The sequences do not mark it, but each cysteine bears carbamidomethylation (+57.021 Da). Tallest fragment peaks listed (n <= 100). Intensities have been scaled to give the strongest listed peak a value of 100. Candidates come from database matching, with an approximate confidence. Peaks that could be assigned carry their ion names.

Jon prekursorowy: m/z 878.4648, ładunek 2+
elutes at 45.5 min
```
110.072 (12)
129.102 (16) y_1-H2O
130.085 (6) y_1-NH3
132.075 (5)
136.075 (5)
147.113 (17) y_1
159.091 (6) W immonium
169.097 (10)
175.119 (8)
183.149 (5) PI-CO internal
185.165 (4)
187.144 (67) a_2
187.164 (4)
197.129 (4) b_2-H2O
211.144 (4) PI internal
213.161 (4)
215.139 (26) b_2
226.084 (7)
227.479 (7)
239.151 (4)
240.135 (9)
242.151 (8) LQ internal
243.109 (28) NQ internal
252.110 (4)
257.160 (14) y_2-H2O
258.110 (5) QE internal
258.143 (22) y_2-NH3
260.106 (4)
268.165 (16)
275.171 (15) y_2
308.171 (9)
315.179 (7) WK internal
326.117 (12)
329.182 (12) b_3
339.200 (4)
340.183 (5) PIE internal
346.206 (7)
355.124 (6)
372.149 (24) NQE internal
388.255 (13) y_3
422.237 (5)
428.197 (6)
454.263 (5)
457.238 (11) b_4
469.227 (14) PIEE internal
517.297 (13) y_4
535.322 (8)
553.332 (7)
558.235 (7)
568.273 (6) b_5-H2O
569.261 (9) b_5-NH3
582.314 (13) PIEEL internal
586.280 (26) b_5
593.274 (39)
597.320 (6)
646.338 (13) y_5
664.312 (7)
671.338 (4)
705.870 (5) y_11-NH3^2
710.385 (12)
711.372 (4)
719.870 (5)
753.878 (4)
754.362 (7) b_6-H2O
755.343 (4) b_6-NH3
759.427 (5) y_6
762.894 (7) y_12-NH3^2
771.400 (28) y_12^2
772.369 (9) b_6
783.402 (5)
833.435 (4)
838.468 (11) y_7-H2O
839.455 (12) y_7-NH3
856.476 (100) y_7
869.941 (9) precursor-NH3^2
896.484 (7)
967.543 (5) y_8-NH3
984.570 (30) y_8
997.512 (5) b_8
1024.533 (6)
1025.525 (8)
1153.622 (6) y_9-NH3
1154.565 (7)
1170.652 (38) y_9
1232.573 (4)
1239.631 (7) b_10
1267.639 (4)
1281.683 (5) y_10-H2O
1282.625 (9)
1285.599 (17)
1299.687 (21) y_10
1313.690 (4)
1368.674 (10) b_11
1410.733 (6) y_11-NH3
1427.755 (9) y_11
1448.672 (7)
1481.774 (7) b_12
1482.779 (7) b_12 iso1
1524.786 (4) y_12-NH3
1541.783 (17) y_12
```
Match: TINQEWKPIEELQK (99%)
Mods: none
Calculated monoisotopic mass: 1754.9203 Da
Error: -3.0 ppm
Matched intensity: 70%
Cleavages seen: 12 of 13
From protein: Chromosome 10 C15orf48 homolog (C10H15orf48, A5PK67)
Location: 64-77
Neutral mass: 1754.915 Da
Termini: one end was not made by the enzyme

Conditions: The sample under study is from Bos taurus. Recorded for this sample: strain: Holstein; material: rumen epithelium. Peptides were produced with trypsin as the protease. For these measurements the instrument was Q Exactive HF and fragmentation was done by HCD.